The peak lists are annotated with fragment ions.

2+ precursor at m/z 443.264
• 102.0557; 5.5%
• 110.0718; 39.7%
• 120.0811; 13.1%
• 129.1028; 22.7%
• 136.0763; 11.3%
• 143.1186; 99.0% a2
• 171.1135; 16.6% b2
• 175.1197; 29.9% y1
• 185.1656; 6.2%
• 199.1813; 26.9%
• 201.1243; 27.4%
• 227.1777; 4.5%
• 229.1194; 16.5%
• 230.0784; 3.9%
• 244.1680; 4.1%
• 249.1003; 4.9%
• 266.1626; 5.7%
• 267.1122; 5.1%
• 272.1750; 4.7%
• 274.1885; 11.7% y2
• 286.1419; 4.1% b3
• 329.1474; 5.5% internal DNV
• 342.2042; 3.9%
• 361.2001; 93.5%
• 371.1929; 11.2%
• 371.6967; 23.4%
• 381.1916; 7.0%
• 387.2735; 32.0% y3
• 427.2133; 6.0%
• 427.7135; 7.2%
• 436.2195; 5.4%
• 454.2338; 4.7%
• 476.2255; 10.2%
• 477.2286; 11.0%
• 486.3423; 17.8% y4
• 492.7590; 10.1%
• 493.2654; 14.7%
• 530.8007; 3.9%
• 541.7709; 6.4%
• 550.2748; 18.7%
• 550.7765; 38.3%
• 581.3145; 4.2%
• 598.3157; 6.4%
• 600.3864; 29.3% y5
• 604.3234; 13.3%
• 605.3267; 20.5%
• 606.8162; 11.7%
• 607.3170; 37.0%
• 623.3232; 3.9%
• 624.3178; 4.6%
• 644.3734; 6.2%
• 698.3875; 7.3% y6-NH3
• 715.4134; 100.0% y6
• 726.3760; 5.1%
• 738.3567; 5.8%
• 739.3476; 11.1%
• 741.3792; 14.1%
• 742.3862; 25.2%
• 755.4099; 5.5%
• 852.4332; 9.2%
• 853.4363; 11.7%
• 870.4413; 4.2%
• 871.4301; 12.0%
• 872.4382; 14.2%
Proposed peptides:
- GIDNVLVR	0.99
Calculated monoisotopic mass: 884.5080 Da; Intensity explained: 33%; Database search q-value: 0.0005; Neutral mass: 884.513 Da; Order taken from the database: G1-I2
Apparently also in the isolation window: ILDLEHKDWR (3+), giving 227.1777 = b2, 342.2042 = b3, 361.2001 = y2, 476.2255 = y3, 604.3234 = y4, 741.3792 = y5

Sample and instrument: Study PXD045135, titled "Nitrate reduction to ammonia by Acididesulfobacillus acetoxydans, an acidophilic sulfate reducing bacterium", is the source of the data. The sample derives from Acididesulfobacillus acetoxydans. Recorded for this sample: strain: DSM 29876; material: cells; medium: anoxic basal medium with glycerol and yeast extract; time: mid-exponential phase; treatment: nitrate as electron acceptor (20 mM nitrate). Cleavage enzyme: trypsin. Instrument used: Orbitrap Exploris 480. Fragmentation used: HCD.